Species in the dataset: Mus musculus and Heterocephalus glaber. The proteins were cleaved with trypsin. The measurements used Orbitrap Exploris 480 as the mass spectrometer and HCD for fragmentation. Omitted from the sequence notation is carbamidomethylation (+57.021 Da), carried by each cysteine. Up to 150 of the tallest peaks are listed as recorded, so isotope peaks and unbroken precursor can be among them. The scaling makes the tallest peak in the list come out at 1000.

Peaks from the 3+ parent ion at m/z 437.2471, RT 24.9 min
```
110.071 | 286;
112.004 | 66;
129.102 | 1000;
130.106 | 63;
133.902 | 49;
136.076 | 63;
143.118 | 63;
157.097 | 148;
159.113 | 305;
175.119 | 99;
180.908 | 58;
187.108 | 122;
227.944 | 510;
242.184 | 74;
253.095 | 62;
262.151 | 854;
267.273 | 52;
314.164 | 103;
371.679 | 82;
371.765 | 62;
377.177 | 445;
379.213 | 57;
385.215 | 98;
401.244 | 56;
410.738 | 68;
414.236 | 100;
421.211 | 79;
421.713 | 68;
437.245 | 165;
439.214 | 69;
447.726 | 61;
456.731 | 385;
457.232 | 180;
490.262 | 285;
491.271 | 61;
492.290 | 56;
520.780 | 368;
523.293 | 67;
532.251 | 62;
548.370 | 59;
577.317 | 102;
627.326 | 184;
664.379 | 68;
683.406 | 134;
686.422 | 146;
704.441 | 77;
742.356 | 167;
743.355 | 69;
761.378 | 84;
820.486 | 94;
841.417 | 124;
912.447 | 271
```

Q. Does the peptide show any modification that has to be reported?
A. Yes, the peptide is modified: deamidation on N10.

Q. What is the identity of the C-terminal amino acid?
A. R (arginine).

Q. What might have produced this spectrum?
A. GVLKAVDHIN(deam)SR
Reliability: near certain
Could also be: none close

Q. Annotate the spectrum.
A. 110.071 Imm-H, 129.102 a2, 130.106 a2 isotope, 157.097 b2, 175.119 y1, 242.184 a3, 253.095 DH internal, 262.151 y2, 314.164 y5^2+, 371.679 y6^2+, 377.177 y3, 385.215 y10^3+, 410.738 b8^2+, 414.236 KAVD internal, 421.211 y7^2+, 421.713 y7^2+ isotope, 437.245 precursor^3+, 447.726 y8-H2O^2+, 456.731 y8^2+, 457.232 y8^2+ isotope, 490.262 y4, 491.271 y4 isotope, 520.780 y9^2+, 577.317 y10^2+, 627.326 y5, 683.406 b7, 742.356 y6, 743.355 y6 isotope, 841.417 y7, 912.447 y8